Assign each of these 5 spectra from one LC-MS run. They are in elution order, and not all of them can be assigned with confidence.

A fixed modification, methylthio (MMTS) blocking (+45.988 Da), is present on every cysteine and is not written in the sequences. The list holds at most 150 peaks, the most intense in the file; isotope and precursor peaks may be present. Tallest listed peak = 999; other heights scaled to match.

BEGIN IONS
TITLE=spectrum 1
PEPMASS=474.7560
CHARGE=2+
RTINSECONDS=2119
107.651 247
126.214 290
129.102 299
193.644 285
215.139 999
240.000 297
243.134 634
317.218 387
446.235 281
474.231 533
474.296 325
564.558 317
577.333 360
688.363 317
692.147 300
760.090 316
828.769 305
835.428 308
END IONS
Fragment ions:
| m/z | ion |
|---|---|
| 215.139 | a2 |
| 243.134 | b2 |
| 317.218 | y3 |
| 577.333 | y5 |
| 688.363 | y6-H2O |
| 835.428 | y7 |
| 129.102 | y1-H2O |
Ranking:
  LEEPYLGK (0.85)
  something else (0.15)
PTMs: none; Molecular formula: C44H69N9O14; Share of listed intensity explained: 49%; Bonds covered: 4 of 7; Measured neutral mass: 947.497 Da

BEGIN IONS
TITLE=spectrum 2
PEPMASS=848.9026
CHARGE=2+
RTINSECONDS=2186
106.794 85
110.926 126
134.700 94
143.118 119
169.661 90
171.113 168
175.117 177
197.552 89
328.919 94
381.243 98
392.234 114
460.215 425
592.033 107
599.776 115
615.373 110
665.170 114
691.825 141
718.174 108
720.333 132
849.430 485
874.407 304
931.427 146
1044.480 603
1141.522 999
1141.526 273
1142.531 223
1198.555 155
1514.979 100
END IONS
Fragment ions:
| m/z | ion |
|---|---|
| 1044.480 | y10 |
| 460.215 | y4 |
| 874.407 | y8 |
| 1141.526 | y11 |
| 1142.531 | y11 isotope |
| 175.117 | y1 |
| 171.113 | b2 |
| 1198.555 | y12 |
| 931.427 | y9 |
| 691.825 | y14^2+ |
| 720.333 | y15^2+ |
| 143.118 | a2 |
| 599.776 | y12^2+ |
Ranking:
  GISGPSGPP(+15.99)GPP(+15.99)GFP(+15.99)GDR (0.70)
  something else (0.30)
Measured neutral mass: 1695.791 Da

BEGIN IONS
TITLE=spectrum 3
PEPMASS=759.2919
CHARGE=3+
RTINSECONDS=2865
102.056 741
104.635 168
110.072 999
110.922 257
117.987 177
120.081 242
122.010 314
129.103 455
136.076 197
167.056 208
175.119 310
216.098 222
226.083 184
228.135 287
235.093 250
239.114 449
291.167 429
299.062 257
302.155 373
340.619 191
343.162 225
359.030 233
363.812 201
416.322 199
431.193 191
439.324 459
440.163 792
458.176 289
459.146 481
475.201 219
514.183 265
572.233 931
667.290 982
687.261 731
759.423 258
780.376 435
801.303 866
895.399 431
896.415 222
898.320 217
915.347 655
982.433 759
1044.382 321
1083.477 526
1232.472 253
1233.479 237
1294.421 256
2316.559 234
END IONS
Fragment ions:
| m/z | ion |
|---|---|
| 110.072 | Imm-H |
| 667.290 | y6 |
| 572.233 | b5 |
| 801.303 | b7 |
| 440.163 | y4 |
| 982.433 | y9 |
| 102.056 | Imm-E |
| 687.261 | b6 |
| 915.347 | b8 |
| 1083.477 | y10 |
| 459.146 | b4 |
| 129.103 | y1-H2O |
| 239.114 | b2 |
| 780.376 | y7 |
| 895.399 | y8 |
| 291.167 | y3 |
| 1044.382 | b9 |
| 458.176 | b8^2+ |
| 228.135 | int. IN |
| 514.183 | b9-NH3^2+ |
| 1294.421 | b11 |
| 1232.472 | y11 |
| 1233.479 | y11 isotope |
| 343.162 | int. IDN |
| 898.320 | b8-NH3 |
Ranking:
  HTACIDNNECTSDINLCGSK (0.99)
PTMs: only the fixed ones; Molecular formula: C86H142N26O34S6; Share of listed intensity explained: 70%; Bonds covered: 14 of 19; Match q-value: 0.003; From protein: Fibrillin-1 (Fbn1, Q61554); Position in protein: 2521-2540; Measured neutral mass: 2274.854 Da

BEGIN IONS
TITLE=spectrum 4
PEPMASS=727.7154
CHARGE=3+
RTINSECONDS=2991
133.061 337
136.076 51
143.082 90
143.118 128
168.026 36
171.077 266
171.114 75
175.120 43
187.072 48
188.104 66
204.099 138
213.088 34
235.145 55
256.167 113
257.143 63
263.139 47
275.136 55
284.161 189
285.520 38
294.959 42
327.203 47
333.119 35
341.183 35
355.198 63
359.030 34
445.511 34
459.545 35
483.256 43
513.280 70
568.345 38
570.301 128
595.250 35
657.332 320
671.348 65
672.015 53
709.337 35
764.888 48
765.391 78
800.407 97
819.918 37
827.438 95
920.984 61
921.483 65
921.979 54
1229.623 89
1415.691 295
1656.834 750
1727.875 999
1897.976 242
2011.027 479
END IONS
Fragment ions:
| m/z | ion |
|---|---|
| 2011.027 | y19 |
| 1897.976 | y18 |
| 284.161 | b3 |
| 143.118 | a2 |
| 256.167 | a3 |
| 800.407 | y15^2+ |
| 171.114 | b2 |
| 921.483 | y17^2+ isotope |
| 920.984 | y17^2+ |
| 235.145 | b5^2+ |
| 921.979 | y17^2+ 2nd isotope |
| 341.183 | b4 |
Ranking:
  GLP(+15.99)GKP(+15.99)GRDGRPGEICVIGPK (0.35)
  something else (0.65)
Measured neutral mass: 2180.124 Da

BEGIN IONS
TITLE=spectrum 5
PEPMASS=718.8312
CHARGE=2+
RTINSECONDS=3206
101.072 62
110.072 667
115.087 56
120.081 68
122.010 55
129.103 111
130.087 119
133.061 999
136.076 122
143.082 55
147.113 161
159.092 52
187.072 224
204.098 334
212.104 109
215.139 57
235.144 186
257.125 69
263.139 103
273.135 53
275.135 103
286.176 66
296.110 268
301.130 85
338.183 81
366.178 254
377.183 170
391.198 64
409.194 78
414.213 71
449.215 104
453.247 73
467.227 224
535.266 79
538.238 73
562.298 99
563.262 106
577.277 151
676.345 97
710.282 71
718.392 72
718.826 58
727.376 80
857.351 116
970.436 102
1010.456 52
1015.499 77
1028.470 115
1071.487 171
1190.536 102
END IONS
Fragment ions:
| m/z | ion |
|---|---|
| 110.072 | Imm-H |
| 296.110 | y2 |
| 366.178 | b3 |
| 467.227 | b4 |
| 1071.487 | y9 |
| 147.113 | y1 |
| 130.087 | y1-NH3 |
| 857.351 | y7 |
| 1028.470 | b9 |
| 129.103 | y1-H2O |
| 449.215 | b4-H2O |
| 1190.536 | y10-H2O |
| 970.436 | y8 |
| 562.298 | b5-H2O |
| 338.183 | a3 |
| 727.376 | b6 |
| 409.194 | y3 |
| 538.238 | y4 |
| 710.282 | y6 |
| 120.081 | Imm-F |
| 215.139 | int. TL |
| 1010.456 | b9-H2O |
Ranking:
  (+27.99)-SLHTLFGDELCK (0.90)
PTMs: formylation on the N-terminus; Molecular formula: C62H97N15O20S2; Share of listed intensity explained: 46%; Bonds covered: 8 of 11; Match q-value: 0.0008; From protein: Albumin (ALB, P02769); Position in protein: 89-100; Measured neutral mass: 1435.648 Da

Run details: Sampled organism(s): Mus musculus. ECM proteins solubilised in urea/SDS, reduced (TCEP), alkylated (MMTS), deglycosylated (PNGaseF), S-Trap trypsin digestion, C18 desalting; nano-LC C18 70 min gradient, Q Exactive HF-X data-dependent MS2, label-free quantification, repeated injections. Conditions of this sample: strain: C57BL/6; material: pancreas; health: normal; extract: extracellular matrix proteins. Cleaved with trypsin. Mass spectrometer: Q Exactive HF-X.